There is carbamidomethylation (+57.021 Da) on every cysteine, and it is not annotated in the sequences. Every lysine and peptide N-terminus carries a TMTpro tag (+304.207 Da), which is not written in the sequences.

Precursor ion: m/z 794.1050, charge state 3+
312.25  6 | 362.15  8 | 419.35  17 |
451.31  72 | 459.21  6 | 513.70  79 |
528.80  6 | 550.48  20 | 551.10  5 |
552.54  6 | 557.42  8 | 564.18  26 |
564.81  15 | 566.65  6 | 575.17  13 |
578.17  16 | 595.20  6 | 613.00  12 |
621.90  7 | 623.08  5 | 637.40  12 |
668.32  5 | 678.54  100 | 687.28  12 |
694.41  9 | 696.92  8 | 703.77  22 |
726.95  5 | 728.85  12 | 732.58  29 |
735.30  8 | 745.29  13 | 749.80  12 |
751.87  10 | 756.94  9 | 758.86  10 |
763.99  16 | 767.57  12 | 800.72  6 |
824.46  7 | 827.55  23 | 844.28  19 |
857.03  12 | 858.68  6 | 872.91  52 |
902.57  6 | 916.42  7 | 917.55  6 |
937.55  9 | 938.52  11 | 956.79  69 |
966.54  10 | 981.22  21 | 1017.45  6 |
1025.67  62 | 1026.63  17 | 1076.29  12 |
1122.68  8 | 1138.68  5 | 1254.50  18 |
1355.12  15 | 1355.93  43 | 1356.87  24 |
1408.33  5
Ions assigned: 451.31 y1, 550.48 y2, 637.40 y3, 800.72 y4, 1025.67 y7, 513.70 y7++, 1138.68 y8, 732.58 y11++, 419.35 b1, 745.29 b4, 564.18 b8++, 621.90 b9++, 1355.93 b10, 678.54 b10++, 726.95 b11++, 872.91 b14++, 613.00 b9-H2O++, 956.79 b16-H2O++, 1026.63 y7 iso1, 1356.87 b10 iso1
Interpretation: NPQTGDPIN(deam)IPAGYSVK (confidence 0.90)
PTMs: deamidation on N9; Theoretical neutral mass: 2379.2931 Da; Precursor error: +0.0 ppm; Explained intensity: 60%; Cleavages seen: 11 of 16; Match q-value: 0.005; Protein: DNA-binding protein HU 1 (DEJ46_24765, A0A5P2AYE4); Observed mass: 2379.293 Da; Residues whose order the peaks leave open: P2-T4, G5-D6, P7-I8, A12-G13

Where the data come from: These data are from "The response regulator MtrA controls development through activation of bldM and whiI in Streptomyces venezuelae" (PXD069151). This one is from Streptomyces venezuelae. Sample details: strain: NRRL B-65442; material: mycelium from agar colonies; time: 5 days; mixed channels: wild type and mtrA deletion, each on MYM agar and R2YE agar; genome: NZ_CP018074.1. Cleavage enzyme: trypsin. MS instrument: Orbitrap Eclipse | fragmentation: CID. Fragment m/z values are accurate only to about 0.5.